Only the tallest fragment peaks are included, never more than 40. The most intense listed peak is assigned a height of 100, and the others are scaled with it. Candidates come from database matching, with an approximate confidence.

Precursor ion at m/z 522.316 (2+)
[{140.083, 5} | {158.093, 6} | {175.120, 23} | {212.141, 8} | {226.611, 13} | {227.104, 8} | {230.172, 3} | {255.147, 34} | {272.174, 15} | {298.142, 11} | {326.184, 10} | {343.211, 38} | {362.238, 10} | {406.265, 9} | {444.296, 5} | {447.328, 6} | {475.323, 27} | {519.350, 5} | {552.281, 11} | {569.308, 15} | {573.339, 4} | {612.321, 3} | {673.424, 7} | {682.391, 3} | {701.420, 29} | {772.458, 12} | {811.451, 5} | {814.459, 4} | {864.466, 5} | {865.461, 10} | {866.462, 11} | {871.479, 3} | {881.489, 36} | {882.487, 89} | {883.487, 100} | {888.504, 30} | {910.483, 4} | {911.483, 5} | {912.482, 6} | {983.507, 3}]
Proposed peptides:
1. [+304.2071]-GLPEAPR [0.99]
Modified residues: a TMTpro tag on the N-terminus
Formula: C40[13C]7H79N11[15N]2O13
Monoisotopic mass: 1042.6096 Da
Bonds covered: 5 of 6
Peak identities: 158.093 is y1-NH3+; 175.120 is y1+; 255.147 is y2-NH3+; 272.174 is y2+; 298.142 is PEA internal; 326.184 is y3-NH3+; 343.211 is y3+; 362.238 is b1+; 447.328 is a2+; 475.323 is b2+; 552.281 is y5-NH3+; 569.308 is y5+; 673.424 is a4+; 682.391 is y6+; 701.420 is b4+; 772.458 is b5+

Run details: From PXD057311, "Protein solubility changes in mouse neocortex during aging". The sample was sourced from Mus musculus. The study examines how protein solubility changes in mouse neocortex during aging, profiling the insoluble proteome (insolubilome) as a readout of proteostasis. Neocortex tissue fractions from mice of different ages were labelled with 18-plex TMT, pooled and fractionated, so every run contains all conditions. Sample conditions: run type: fraction series; material: neocortex; fraction: basic pH fraction 54. Proteolysis was carried out with trypsin. Precursors were fragmented using HCD; instrument: Orbitrap Exploris 480.